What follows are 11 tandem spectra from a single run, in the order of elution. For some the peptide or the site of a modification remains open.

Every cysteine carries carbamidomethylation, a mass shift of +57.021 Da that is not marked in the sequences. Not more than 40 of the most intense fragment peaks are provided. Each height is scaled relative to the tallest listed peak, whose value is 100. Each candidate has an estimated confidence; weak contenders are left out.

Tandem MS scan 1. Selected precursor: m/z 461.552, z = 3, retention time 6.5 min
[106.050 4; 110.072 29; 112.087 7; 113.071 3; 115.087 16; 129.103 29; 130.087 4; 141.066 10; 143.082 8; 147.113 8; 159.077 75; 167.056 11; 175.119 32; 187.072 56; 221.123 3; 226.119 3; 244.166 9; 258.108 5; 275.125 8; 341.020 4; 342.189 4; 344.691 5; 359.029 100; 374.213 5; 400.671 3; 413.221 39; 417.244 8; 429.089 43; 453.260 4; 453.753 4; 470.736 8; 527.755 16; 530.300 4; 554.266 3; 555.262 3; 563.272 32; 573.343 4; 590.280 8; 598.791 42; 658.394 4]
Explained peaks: 175.119: y1, 417.244: y3, 573.343: y4, 344.691: y5^2, 413.221: y6^2, 470.736: y7^2, 527.755: y8^2, 563.272: y9^2, 598.791: y10^2, 187.072: b2, 258.108: b3, 554.266: y9-H2O^2, 590.280: y10-NH3^2, 159.077: a2, 115.087: int. AA-CO, 143.082: int. AA, 110.072: imm(H), 112.087: imm(R-NH3)
Rank 1: DAAANDHDRIER
Match confidence: 99%
Monoisotopic mass: 1381.6335 Da
Intensity explained: 59%
Protein: WD domain, G-beta repeat protein (MXAN_4130, Q1D4W8)
Organism: Myxococcus xanthus

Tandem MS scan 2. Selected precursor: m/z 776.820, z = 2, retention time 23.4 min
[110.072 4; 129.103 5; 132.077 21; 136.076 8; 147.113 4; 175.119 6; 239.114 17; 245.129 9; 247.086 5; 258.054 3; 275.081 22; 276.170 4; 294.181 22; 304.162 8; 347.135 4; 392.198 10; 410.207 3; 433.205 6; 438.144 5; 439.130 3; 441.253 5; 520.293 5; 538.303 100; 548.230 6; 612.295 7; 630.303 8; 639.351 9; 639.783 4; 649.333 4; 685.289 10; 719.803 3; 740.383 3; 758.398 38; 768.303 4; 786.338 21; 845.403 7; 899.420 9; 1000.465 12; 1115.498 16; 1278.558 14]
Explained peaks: 175.119: y1, 304.162: y2, 433.205: y3, 548.230: y4, 685.289: y5, 786.338: y6, 899.420: y7, 1000.465: y8, 1115.498: y9, 1278.558: y10, 639.783: y10^2, 719.803: y11^2, 275.081: b2, 438.144: b3, 258.054: b2-NH3, 247.086: a2, 768.303: parent-NH3^2, 439.130: int. CYD, 110.072: imm(H), 136.076: imm(Y)
Rank 1: NCYDTLTHDEER
Match confidence: 99%
Monoisotopic mass: 1551.6260 Da
Intensity explained: 37%
Protein: 3-hydroxyacyl-CoA dehydrogenase (MXAN_5136, Q1D233)
Organism: Myxococcus xanthus

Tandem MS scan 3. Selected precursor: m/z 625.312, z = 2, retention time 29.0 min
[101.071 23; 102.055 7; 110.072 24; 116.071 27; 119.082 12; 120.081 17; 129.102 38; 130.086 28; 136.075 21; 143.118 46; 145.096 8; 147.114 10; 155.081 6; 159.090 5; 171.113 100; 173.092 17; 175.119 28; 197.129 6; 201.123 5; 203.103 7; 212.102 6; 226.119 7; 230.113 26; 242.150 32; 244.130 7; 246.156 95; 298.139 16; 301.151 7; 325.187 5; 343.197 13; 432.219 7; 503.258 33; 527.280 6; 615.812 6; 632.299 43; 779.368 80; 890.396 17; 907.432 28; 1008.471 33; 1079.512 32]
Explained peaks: 175.119: y1, 246.156: y2, 432.219: y4, 503.258: y5, 632.299: y6, 779.368: y7, 907.432: y8, 1008.471: y9, 1079.512: y10, 171.113: b2, 242.150: b3, 343.197: b4, 890.396: y8-NH3, 325.187: b4-H2O, 143.118: a2, 145.096: int. AT-CO, 155.081: int. AT-H2O, 173.092: int. AT, 212.102: int. TQ-H2O, 226.119: int. AAT-H2O, 230.113: int. TQ, 244.130: int. AAT, 301.151: int. ATQ, 101.071: imm(Q), 102.055: imm(E), 120.081: imm(F)
Rank 1: VAATQFEAADAR
Match confidence: 99%
Monoisotopic mass: 1248.6099 Da
Intensity explained: 77%
Protein: Aminopeptidase (MXAN_6822, Q1CXD4)
Organism: Myxococcus xanthus

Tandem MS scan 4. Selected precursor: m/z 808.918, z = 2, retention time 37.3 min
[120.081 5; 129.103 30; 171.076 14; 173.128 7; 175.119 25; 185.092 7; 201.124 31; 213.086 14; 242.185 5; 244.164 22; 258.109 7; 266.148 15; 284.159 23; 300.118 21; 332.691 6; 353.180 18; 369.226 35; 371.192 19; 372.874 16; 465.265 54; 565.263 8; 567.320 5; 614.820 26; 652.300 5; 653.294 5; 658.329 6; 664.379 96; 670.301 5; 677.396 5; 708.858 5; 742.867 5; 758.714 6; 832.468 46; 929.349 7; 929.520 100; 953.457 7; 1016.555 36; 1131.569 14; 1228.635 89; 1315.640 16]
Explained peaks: 175.119: y1, 369.226: y3, 567.320: y5, 664.379: y6, 832.468: y8, 929.520: y9, 465.265: y9^2, 1016.555: y10, 1131.569: y11, 1228.635: y12, 614.820: y12^2, 658.329: y13^2, 708.858: y14^2, 201.124: b2, 953.457: b10, 284.159: b3-H2O, 371.192: b4-H2O, 670.301: b7-H2O, 173.128: a2, 185.092: int. SP, 213.086: int. PD, 266.148: int. PPA, 300.118: int. SPD, 353.180: int. SPPA, 565.263: int. PDSPPA
Rank 1: LSTSPDSPPAPPTPPR
Match confidence: 99%
Monoisotopic mass: 1615.8206 Da
Intensity explained: 82%
Protein: Mechanosensitive ion channel family protein (MXAN_5687, Q1D0J8)
Organism: Myxococcus xanthus

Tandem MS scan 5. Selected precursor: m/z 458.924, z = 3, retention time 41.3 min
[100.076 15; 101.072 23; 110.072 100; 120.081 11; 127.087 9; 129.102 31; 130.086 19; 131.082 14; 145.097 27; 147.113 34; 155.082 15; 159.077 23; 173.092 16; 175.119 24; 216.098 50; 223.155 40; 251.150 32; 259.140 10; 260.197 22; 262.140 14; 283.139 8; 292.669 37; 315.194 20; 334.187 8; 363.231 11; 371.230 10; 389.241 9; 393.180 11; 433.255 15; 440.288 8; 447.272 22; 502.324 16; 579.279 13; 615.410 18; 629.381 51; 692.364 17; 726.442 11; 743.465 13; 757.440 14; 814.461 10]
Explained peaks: 147.113: y1, 262.140: y2, 393.180: y3, 579.279: y5, 692.364: y6, 251.150: b2, 447.272: b4, 292.669: b5^2, 129.102: y1-H2O, 130.086: y1-NH3, 433.255: b8-H2O^2, 223.155: a2, 334.187: int. PVH, 110.072: imm(H)
Rank 1: HIPVHVISVMDK
Match confidence: 99%
Monoisotopic mass: 1373.7489 Da
Intensity explained: 46%
Protein: histidine kinase (MXAN_6735, Q1CXM1)
Organism: Myxococcus xanthus
Further peaks fit a co-eluting peptide: ATQIIELK, 2+, precursor 458.28. Ions: 173.092: b2, 260.197: y2, 389.241: y3, 502.324: y4, 615.410: y5, 743.465: y6

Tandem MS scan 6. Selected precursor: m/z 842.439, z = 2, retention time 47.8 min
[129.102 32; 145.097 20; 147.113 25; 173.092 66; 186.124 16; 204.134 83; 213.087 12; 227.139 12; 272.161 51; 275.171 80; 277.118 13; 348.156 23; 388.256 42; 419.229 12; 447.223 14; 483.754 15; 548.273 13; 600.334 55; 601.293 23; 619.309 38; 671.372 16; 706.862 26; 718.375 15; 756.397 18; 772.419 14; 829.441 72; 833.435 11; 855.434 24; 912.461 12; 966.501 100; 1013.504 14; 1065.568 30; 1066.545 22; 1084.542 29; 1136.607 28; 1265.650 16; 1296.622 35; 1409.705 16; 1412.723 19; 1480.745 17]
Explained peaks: 147.113: y1, 204.134: y2, 275.171: y3, 388.256: y4, 600.334: y6, 671.372: y7, 772.419: y8, 829.441: y9, 966.501: y10, 483.754: y10^2, 1065.568: y11, 1136.607: y12, 1265.650: y13, 1412.723: y14, 706.862: y14^2, 756.397: y15^2, 173.092: b2, 272.161: b3, 419.229: b4, 548.273: b5, 619.309: b6, 718.375: b7, 855.434: b8, 912.461: b9, 1013.504: b10, 1084.542: b11, 1296.622: b13, 1409.705: b14, 1480.745: b15, 129.102: y1-H2O, 186.124: y2-H2O, 601.293: b6-H2O, 145.097: a2, 833.435: parent-H2O^2, 213.087: int. PD, 277.118: int. FE, 348.156: int. FEA, 447.223: int. AVFE
Rank 1: TAVFEAVHGTAPDIAGK
Match confidence: 99%
Monoisotopic mass: 1682.8628 Da
Intensity explained: 97%
Protein: Isocitrate dehydrogenase, NAD-dependent (MXAN_6337, Q1CYR1)
Organism: Myxococcus xanthus

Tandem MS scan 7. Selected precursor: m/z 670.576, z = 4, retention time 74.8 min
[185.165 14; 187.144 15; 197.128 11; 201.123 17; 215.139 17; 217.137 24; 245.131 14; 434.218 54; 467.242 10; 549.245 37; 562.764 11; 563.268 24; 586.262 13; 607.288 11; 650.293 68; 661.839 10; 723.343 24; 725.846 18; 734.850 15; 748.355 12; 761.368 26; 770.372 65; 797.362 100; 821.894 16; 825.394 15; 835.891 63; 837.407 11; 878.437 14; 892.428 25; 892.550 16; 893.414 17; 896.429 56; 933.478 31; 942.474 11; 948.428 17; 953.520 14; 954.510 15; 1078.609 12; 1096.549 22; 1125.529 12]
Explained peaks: 434.218: y4, 549.245: y5, 650.293: y6, 797.362: y7, 896.429: y8, 586.262: b5, 948.428: b9, 607.288: b12^2, 734.850: b15^2, 770.372: b16^2, 835.891: b17^2, 892.428: b18^2, 562.764: b11-H2O^2, 725.846: b15-H2O^2, 761.368: b16-H2O^2, 217.137: int. ML-CO, 245.131: int. ML
Rank 1: VDYAHGAPHPPAPGTAMLVFTDGAMR
Match confidence: 90%
Monoisotopic mass: 2678.2734 Da
Intensity explained: 63%
Protein: Calcineurin-like phosphoesterase domain-containing protein (MXAN_6890, Q1CX68)
Organism: Myxococcus xanthus

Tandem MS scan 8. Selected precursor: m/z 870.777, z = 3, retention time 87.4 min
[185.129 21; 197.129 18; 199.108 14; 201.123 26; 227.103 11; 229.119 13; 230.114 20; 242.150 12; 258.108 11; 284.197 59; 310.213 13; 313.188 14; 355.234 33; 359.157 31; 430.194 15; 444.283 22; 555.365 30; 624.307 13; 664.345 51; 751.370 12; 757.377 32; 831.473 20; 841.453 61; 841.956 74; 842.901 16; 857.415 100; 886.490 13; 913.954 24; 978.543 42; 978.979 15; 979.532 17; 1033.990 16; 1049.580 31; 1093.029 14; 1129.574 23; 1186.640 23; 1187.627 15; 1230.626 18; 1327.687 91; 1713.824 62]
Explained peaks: 555.365: y5, 831.473: y7, 978.543: y8, 1049.580: y9, 1186.640: y10, 751.370: y13^2, 1713.824: y15, 857.415: y15^2, 913.954: y16^2, 1093.029: y19^2, 284.197: b3, 355.234: b4, 1033.990: y18-NH3^2, 185.129: int. LA, 197.129: int. PV, 199.108: int. EP-CO, 227.103: int. EP, 230.114: int. TQ, 258.108: int. QE, 310.213: int. PVL, 359.157: int. TQE, 430.194: int. ATQE
Rank 1: AVLAATQEIPDDEAHAFFEPVLAR
Match confidence: 90%
Monoisotopic mass: 2609.3126 Da
Intensity explained: 54%
Protein: Uncharacterized protein (MXAN_5507, Q1D123)
Organism: Myxococcus xanthus

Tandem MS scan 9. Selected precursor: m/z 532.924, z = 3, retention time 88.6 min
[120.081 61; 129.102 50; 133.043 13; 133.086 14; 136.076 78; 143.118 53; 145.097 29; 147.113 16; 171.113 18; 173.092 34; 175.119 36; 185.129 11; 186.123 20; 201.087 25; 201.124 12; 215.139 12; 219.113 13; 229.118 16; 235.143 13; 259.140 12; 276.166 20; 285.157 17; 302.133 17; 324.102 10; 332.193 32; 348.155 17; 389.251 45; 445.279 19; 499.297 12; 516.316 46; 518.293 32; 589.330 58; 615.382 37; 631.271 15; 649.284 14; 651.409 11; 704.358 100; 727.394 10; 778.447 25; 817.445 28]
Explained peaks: 175.119: y1, 276.166: y2, 389.251: y3, 518.293: y4, 589.330: y5, 704.358: y6, 817.445: y7, 173.092: b2, 302.133: b3, 649.284: b6, 259.140: y2-NH3, 186.123: y3-H2O^2, 631.271: b6-H2O, 145.097: a2, 201.087: int. AE, 201.124: int. LD-CO, 215.139: int. LT, 219.113: int. FA, 229.118: int. LD, 348.155: int. AEF, 120.081: imm(F)
Rank 1: TAEFAEMLDAELTR
Match confidence: 99%
Monoisotopic mass: 1595.7501 Da
Intensity explained: 56%
Protein: Regulator of nucleoside diphosphate kinase (rnk, Q1D5H4)
Organism: Myxococcus xanthus
Further peaks fit a co-eluting peptide: GLNVYCIYVAIGQK, 3+, precursor 533.29. Ions: 147.113: y1, 171.113: b2, 285.157: b3, 332.193: y3, 445.279: y4, 516.316: y5, 615.382: y6, 778.447: y7

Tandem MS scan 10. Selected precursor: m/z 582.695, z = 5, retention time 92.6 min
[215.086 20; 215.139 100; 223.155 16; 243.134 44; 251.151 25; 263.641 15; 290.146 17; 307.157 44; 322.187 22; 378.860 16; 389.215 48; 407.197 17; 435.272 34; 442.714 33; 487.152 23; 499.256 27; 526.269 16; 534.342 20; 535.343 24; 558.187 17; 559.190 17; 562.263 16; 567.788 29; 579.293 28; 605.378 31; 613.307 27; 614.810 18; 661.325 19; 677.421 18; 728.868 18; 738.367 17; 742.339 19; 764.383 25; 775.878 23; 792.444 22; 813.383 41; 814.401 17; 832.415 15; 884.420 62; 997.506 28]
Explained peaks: 290.146: y2, 389.215: y3, 526.269: y4, 263.641: y4^2, 613.307: y5, 307.157: y5^2, 813.383: y7, 407.197: y7^2, 884.420: y8, 442.714: y8^2, 997.506: y9, 499.256: y9^2, 567.788: y10^2, 378.860: y10^3, 775.878: y14^2, 832.415: y15^2, 243.134: b2, 614.810: b11-H2O^2, 728.868: b13-H2O^2, 764.383: b14-H2O^2, 215.139: a2, 579.293: parent-NH3^5, 223.155: int. HL-CO, 251.151: int. HL, 322.187: int. HAI
Rank 1: ELVEHLMSVHAIDAVMHLAAESHVDR
Match confidence: 65%
Next best: ELVEHLM(+15.99)AVHAIDAVMHLAAESHVDR, 25%
More than one sequence is compatible with the scan.

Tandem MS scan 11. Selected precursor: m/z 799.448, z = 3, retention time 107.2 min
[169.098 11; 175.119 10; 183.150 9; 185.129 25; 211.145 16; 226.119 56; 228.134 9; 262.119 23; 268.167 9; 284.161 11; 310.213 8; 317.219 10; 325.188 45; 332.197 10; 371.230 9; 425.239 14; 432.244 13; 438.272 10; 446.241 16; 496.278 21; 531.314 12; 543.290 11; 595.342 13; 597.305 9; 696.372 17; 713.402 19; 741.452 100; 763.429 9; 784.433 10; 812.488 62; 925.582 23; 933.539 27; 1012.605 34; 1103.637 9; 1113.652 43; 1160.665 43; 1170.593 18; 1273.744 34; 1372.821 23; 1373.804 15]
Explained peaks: 317.219: y3, 432.244: y4, 531.314: y5, 741.452: y7, 371.230: y7^2, 812.488: y8, 925.582: y9, 1012.605: y10, 1113.652: y11, 185.129: b2, 332.197: b3, 446.241: b4, 543.290: b5, 713.402: b7, 784.433: b8, 1170.593: b13, 597.305: b6-NH3, 696.372: b7-NH3, 169.098: int. PA, 183.150: int. PL-CO, 211.145: int. PL, 228.134: int. VAG, 262.119: int. FN, 268.167: int. PAV, 310.213: int. PLV, 425.239: int. PLVD, 496.278: int. PLVDA, 595.342: int. PLVDAV
Rank 1: ALFNPAVAGSQGGITSLAPLVDAVK
Match confidence: 99%
Monoisotopic mass: 2395.3111 Da
Intensity explained: 66%
Protein: Protease DO family protein (MXAN_0934, Q1DDS8)
Organism: Myxococcus xanthus

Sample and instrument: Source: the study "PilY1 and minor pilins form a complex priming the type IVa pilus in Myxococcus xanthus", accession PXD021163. Species: Myxococcus xanthus DK 1622. Conditions of this sample: strain: DK1622 derivative. Proteins were cut into peptides with trypsin. MS/MS acquired on Q Exactive.